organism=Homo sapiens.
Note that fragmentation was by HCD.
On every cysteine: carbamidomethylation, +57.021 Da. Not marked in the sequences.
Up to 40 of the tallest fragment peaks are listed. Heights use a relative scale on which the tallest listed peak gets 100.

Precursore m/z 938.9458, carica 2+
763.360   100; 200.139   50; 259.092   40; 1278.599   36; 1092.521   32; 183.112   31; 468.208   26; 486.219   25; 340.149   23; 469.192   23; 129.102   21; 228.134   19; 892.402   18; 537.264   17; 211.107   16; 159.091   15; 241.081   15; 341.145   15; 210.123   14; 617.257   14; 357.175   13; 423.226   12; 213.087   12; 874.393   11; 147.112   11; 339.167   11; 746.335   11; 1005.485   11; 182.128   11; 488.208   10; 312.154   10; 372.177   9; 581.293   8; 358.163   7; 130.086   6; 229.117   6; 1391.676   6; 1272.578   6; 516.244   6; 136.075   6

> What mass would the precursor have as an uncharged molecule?
The expression (m/z − 1.00728) × 2 evaluates to 1875.877 Da.

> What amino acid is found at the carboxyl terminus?
K (lysine).

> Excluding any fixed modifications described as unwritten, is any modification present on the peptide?
No, nothing to report.

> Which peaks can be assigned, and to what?
  129.102 y1-H2O
  130.086 y1-NH3
  147.112 y1
  159.091 W immonium
  200.139 a2
  210.123 b2-H2O
  211.107 b2-NH3
  228.134 b2
  229.117 int(VE)
  241.081 int(EE-H2O)
  259.092 int(EE)
  339.167 b3-H2O
  340.149 b3-NH3
  341.145 int(PEN)
  357.175 b3
  372.177 int(EEI)
  423.226 y3
  468.208 b4-H2O
  469.192 b4-NH3
  486.219 b4
  516.244 int(EIWS)
  537.264 y4
  581.293 b5-H2O
  617.257 int(PENFE)
  746.335 y6-NH3
  763.360 y6
  874.393 y7-H2O
  892.402 y7
  1005.485 y8
  1092.521 y9
  1278.599 y10
  1391.676 y11

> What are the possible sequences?
QVEEIWSLEPENFEK 0.99

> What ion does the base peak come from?
m/z 763.360 corresponds to y6, i.e. the last 6 residues (PENFEK), charge 1+.

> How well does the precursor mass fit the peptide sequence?
Calculated m/z 938.9518 implies an error of -6.4 ppm.